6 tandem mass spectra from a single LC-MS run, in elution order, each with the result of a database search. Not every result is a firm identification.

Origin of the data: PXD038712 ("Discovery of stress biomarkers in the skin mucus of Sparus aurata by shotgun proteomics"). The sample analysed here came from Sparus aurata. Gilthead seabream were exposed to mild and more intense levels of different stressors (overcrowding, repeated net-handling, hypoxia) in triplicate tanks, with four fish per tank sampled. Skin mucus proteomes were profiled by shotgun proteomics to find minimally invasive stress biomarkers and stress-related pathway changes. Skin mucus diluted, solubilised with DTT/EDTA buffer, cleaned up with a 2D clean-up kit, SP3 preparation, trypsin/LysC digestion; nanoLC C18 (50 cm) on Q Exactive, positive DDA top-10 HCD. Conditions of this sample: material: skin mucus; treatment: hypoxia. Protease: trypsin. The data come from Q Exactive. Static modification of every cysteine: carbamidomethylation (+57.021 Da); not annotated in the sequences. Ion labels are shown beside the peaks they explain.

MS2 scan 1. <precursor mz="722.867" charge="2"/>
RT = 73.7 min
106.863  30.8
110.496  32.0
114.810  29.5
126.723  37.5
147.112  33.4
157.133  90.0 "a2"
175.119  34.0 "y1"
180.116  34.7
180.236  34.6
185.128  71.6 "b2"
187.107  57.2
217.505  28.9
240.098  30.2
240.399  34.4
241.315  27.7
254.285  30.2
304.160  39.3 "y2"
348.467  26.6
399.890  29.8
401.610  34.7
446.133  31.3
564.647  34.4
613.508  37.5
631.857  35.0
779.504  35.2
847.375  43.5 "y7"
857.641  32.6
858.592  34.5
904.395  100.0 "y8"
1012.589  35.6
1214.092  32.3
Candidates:
  AILGSVGIEADDER (85%)
Theoretical neutral mass: 1443.7205 Da | Measured neutral mass: 1443.719 Da | Order not fixed by the main ion series: A1-I2, L3-V6, I8-D12

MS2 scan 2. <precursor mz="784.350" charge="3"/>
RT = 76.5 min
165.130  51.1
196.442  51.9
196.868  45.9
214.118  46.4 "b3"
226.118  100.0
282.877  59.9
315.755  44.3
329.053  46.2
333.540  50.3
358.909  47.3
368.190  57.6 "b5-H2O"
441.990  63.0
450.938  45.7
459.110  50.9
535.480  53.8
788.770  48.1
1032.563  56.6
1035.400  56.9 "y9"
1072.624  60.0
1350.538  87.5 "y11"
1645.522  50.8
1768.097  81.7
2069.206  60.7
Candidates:
  AAATAAAMVDKWEGEDEDEDVK (60%)
Measured neutral mass: 2350.028 Da

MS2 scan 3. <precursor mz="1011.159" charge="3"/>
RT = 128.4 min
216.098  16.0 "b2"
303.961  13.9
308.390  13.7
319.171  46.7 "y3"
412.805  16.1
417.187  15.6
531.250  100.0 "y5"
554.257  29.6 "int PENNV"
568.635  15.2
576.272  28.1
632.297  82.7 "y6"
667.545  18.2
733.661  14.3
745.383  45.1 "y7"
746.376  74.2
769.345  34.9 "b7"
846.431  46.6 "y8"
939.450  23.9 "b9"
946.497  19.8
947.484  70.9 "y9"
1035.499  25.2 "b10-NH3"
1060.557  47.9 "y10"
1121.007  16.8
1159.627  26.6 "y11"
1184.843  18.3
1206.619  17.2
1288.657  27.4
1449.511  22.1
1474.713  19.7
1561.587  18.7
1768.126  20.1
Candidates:
  TNPENNVGLITMANNCEVLTTLTPDSGR (90%)
Theoretical neutral mass: 3030.4386 Da | Measured neutral mass: 3030.455 Da | Order not fixed by the main ion series: T1-N2, P3-V7, G8-L9, I10-E17, P24-D25, S26-R28
Probable second peptide in the scan: TTSCCFGGPDYSDLYVTSASLGLGQSER (3+, m/z 1010.11): 576.272 is y5 | 746.376 is y7 | 946.497 is y9 | 1561.587 is b14

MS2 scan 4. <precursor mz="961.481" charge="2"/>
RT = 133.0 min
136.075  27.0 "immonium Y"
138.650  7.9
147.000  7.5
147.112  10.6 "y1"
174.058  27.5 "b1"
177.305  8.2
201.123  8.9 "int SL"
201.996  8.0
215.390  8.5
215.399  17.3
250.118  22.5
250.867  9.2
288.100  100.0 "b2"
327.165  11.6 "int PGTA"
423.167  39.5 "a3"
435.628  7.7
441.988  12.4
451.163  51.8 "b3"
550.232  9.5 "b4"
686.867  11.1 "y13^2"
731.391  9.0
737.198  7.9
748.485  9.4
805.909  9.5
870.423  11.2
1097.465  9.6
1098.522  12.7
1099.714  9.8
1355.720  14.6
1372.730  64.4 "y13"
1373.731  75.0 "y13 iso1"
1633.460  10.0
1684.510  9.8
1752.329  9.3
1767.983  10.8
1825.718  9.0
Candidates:
  (ac)-MNYVPGTASLIDDIDKK (90%)
Theoretical neutral mass: 1920.9503 Da | Measured neutral mass: 1920.947 Da | Order not fixed by the main ion series: P5-K16

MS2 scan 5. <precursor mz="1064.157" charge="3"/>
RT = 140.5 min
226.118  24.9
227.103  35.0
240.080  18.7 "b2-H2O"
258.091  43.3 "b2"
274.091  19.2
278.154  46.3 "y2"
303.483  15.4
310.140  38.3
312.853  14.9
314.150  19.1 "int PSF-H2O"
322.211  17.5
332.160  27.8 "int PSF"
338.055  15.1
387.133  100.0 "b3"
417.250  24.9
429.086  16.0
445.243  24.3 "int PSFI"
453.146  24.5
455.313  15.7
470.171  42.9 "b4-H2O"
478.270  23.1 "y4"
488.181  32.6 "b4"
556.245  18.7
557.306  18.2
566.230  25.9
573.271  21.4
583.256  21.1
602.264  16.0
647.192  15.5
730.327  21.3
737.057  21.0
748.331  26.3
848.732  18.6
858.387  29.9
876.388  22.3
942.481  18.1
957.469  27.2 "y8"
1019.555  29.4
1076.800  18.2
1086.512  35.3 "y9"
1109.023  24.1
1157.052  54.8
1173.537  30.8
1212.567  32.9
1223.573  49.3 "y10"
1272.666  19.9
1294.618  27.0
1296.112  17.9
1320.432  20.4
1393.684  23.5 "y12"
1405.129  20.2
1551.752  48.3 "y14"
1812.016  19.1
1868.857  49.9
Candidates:
  CPETVFQPSFIGM(ox)ESAGIHETTYNSIMK (90%)
Theoretical neutral mass: 3189.4457 Da | Measured neutral mass: 3189.449 Da | Order not fixed by the main ion series: C1-P2, V5-E14, S15-A16, G17-I18, T21-N24, S25-I26, M27-K28

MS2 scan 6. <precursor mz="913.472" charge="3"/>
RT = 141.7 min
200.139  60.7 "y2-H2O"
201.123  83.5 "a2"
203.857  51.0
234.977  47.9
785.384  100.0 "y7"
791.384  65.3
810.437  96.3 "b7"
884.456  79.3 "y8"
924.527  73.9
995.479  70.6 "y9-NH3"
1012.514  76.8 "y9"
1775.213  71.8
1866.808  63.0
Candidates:
  DLKPENLLIDNQGYIQVTDFGFAK (60%)
Measured neutral mass: 2737.394 Da